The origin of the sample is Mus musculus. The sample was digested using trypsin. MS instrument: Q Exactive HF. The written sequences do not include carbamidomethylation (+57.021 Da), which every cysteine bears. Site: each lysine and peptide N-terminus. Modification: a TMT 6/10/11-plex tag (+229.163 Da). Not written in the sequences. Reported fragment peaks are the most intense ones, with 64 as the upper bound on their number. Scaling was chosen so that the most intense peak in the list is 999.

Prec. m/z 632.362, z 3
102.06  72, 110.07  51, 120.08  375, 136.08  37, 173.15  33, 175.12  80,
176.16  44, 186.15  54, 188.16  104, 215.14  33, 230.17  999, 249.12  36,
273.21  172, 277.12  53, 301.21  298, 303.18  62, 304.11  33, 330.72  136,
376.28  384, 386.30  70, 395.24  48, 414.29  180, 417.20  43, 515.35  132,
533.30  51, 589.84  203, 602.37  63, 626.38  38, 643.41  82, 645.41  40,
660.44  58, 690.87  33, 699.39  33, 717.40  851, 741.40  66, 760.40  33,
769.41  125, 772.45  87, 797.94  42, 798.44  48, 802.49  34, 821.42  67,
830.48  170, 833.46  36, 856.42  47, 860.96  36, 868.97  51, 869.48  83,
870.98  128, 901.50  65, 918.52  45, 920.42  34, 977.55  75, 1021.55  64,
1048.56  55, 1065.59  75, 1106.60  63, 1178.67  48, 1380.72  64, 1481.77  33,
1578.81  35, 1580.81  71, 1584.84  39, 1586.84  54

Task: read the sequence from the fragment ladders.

The 3+ precursor ion, m/z 632.362, has neutral mass 1894.064 Da.

y ladder as read from the C-terminus, with water plus a proton (19.018) as the base:
y1 376.28: +357.26 = K(+229.16)
y3 660.44: +284.16 = possibly Q + R (order not shown)
y5 918.52: +258.08 = tentatively E + E
y6 1065.59: +147.07 = F
y7 1178.67: +113.08 = L/I
y? 1481.77: +303.10 = an unresolved gap
Difference between MH+ and the last y ion: 413.30 = possibly A + L/I, after taking off the terminal +229.16 (order not shown)

b series from the N-terminal end, starting value H+ (1.007):
b1 301.21: +300.20 = A with the terminal +229.16
b2 414.29: +113.08 = L/I
b3 515.35: +101.06 = T
b4 602.37: +87.02 = S
b5 717.40: +115.03 = D
b6 830.48: +113.08 = L/I
b7 977.55: +147.07 = F
b8 1106.60: +129.05 = E

The complement of y 660.44 lies 129.04 from b 1106.60: E

From these steps alone: ALTSDLFEE<284.16>K. Leu and Ile weigh the same, so both are written L.

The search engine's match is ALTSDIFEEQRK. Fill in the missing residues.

284.16 Da is QR, whose residues add up to 284.160.
Peptide mass: 1894.057 Da (calculated).

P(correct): 0.99
Fragment matches:
y1: 376.28
y3: 660.44
y3++: 330.72
y4++: 395.24
y5: 918.52
y6: 1065.59
y6++: 533.30
y7: 1178.67
y7++: 589.84
y9++: 690.87
y10: 1481.77
y10++: 741.40
y11++: 797.94
b1: 301.21
b2: 414.29
b3: 515.35
b4: 602.37
b5: 717.40
b6: 830.48
b7: 977.55
b8: 1106.60
b11++: 760.40
y3-NH3: 643.41
y4-NH3: 772.45
y5-NH3: 901.50
y6-NH3: 1048.56
b5-H2O: 699.39
a1: 273.21
a2: 386.30
a6: 802.49
internal-LT: 215.14
internal-FE-CO: 249.12
internal-FE: 277.12
internal-TSD: 304.11
internal-LTSD: 417.20
Imm-E: 102.06
Imm-F: 120.08
intact tag: 230.17
y11++ isotope: 798.44